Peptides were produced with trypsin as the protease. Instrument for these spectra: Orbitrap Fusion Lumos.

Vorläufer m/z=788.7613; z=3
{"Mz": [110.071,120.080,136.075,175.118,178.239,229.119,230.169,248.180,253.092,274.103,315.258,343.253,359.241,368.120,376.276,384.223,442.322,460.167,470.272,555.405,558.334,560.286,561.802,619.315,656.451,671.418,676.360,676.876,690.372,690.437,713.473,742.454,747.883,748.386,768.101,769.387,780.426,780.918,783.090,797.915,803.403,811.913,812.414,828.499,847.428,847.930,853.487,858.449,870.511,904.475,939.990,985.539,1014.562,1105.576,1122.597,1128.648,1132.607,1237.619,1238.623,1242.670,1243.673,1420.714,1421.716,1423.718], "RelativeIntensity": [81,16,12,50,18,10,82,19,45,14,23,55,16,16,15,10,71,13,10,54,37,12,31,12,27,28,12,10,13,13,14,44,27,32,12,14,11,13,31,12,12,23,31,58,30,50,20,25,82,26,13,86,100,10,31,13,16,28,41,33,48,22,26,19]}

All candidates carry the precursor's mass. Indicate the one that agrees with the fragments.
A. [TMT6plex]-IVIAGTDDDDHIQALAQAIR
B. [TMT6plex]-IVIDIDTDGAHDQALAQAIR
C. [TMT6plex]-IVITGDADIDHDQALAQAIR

Option C. Count the b and y ions that match: 13 for A, 18 for B and 23 for C.

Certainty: 99%
Interpreted peaks: b8 = 1014.56; y9 = 985.54; intact tag = 230.17; y8 = 870.51; H immonium = 110.07; b2 = 442.32; b6 = 828.50; b1 = 343.25; b3 = 555.41; b14²⁺ 13C = 847.93; y1 = 175.12; b10 13C = 1243.67; internal DH = 253.09; y7 = 742.45; y11 13C = 1238.62; y5 = 558.33; b10 = 1242.67; b12²⁺ 13C = 748.39; y10 = 1122.60; y10²⁺ = 561.80; b13²⁺ 13C = 812.41; precursor-NH3³⁺ = 783.09; b14²⁺ = 847.43; y6 = 671.42; y11 = 1237.62; b12²⁺ = 747.88; b4 = 656.45; b13²⁺ = 811.91; a1 = 315.26; y8-NH3 = 853.49; y3 = 359.24; internal DHD = 368.12; b5 = 713.47; internal TGD = 274.10; b11²⁺ = 690.37; b13-NH3²⁺ = 803.40; y11²⁺ = 619.32; y10-NH3 = 1105.58; internal QALA = 384.22; y4-NH3 = 470.27; internal DI = 229.12